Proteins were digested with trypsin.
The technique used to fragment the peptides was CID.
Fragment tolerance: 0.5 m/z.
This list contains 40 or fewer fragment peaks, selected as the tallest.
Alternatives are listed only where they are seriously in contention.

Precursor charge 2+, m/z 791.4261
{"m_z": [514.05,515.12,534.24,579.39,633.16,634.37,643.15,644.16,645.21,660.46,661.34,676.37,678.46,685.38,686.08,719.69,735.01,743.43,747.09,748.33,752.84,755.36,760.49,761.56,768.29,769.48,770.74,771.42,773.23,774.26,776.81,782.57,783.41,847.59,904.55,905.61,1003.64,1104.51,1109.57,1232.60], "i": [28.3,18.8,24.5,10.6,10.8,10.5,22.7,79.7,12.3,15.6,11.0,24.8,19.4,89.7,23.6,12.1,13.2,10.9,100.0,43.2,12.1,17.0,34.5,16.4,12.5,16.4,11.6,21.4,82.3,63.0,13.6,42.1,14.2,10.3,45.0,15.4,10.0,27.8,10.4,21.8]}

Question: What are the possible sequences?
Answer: LVHQTVGQMNVIDK (high)

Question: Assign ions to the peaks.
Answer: 847.59 y7+, 904.55 y8+, 1003.64 y9+, 1104.51 y10+, 1232.60 y11+, 685.38 y12++, 735.01 y13++, 579.39 b5+, 678.46 b6+, 660.46 b6-H2O+, 782.57 precursor-H2O++, 905.61 y8+ M+1

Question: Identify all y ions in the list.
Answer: y7, y8, y9, y10, y11, y12 and y13.

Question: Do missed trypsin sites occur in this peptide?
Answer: No missed sites.

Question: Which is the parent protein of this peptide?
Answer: Methyl-accepting chemotaxis protein McpA (mcpA, P39214), residues 444 to 457.

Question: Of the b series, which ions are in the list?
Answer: b5 and b6.